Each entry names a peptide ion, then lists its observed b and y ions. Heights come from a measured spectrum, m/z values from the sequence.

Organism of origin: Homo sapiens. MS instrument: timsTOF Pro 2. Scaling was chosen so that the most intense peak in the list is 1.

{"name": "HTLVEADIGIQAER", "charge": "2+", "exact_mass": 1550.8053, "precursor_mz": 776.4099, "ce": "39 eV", "ms2": [[352.198,1.00,"b3"],[451.266,0.79,"b4"],[503.257,0.32,"y4"],[580.309,0.31,"b5"],[616.341,0.14,"y5"],[651.346,0.36,"b6"],[673.363,0.39,"y6"],[766.373,0.36,"b7"],[786.447,0.53,"y7"],[879.457,0.08,"b8"],[901.474,0.33,"y8"],[972.511,0.65,"y9"],[1049.563,0.26,"b10"],[1101.553,0.78,"y10"],[1200.622,0.27,"y11"],[1313.706,0.44,"y12"],[1414.754,0.08,"y13"]]}

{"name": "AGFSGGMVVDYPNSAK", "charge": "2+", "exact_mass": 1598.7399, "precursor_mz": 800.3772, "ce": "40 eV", "ms2": [[218.150,0.04,"y2"],[477.209,0.26,"b6"],[516.278,0.18,"y5"],[608.250,0.37,"b7"],[679.341,0.62,"y6"],[707.318,0.50,"b8"],[794.368,0.64,"y7"],[806.387,0.20,"b9"],[893.436,0.49,"y8"],[921.413,0.29,"b10"],[992.505,1.00,"y9"],[1084.477,0.20,"b11"],[1123.545,0.24,"y10"],[1180.567,0.37,"y11"],[1237.588,0.18,"y12"],[1324.620,0.08,"y13"]]}

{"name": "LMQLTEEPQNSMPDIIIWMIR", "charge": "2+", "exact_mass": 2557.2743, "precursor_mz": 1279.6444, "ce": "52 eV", "ms2": [[288.203,1.00,"y2"],[373.190,0.71,"b3"],[605.323,0.39,"y4"],[716.365,0.43,"b6"],[718.407,0.27,"y5"],[845.407,0.77,"b7"],[1070.519,0.29,"b9"],[1156.655,0.08,"y9"],[1184.562,0.35,"b10"],[1287.695,0.21,"y10"],[1374.727,0.36,"y11"],[1402.634,0.19,"b12"],[1488.770,0.08,"y12"]]}

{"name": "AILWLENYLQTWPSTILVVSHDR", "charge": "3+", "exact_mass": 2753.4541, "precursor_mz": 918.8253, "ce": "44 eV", "ms2": [[298.213,0.34,"b3"],[413.233,0.37,"y7++"],[427.205,0.44,"y3"],[484.292,0.31,"b4"],[514.237,0.24,"y4"],[520.298,0.37,"y9++"],[597.376,0.19,"b5"],[612.341,1.00,"y11++"],[613.305,0.23,"y5"],[705.380,0.40,"y12++"],[712.374,0.22,"y6"],[726.419,0.31,"b6"],[755.904,0.26,"y13++"],[819.934,0.42,"y14++"],[825.458,0.49,"y7"],[840.461,0.53,"b7"],[876.476,0.34,"y15++"],[938.542,0.23,"y8"],[958.007,0.38,"y16++"],[1003.525,0.38,"b8"],[1015.029,0.50,"y17++"],[1039.589,0.25,"y9"],[1079.550,0.59,"y18++"],[1116.609,0.20,"b9"],[1126.621,0.23,"y10"],[1136.092,0.49,"y19++"],[1223.674,0.21,"y11"],[1229.132,0.27,"y20++"],[1244.667,0.26,"b10"],[1285.674,0.19,"y21++"],[1409.754,0.10,"y12"]]}

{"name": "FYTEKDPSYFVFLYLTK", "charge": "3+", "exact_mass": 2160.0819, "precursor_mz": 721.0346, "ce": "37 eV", "ms2": [[311.139,1.00,"b2"],[524.308,0.78,"y4"],[637.392,0.54,"y5"],[639.787,0.19,"b10++"],[784.351,0.91,"b6"],[784.460,0.78,"y6"],[883.529,0.63,"y7"],[925.982,0.85,"y15++"],[968.436,0.69,"b8"],[1030.597,0.25,"y8"],[1131.499,0.62,"b9"]]}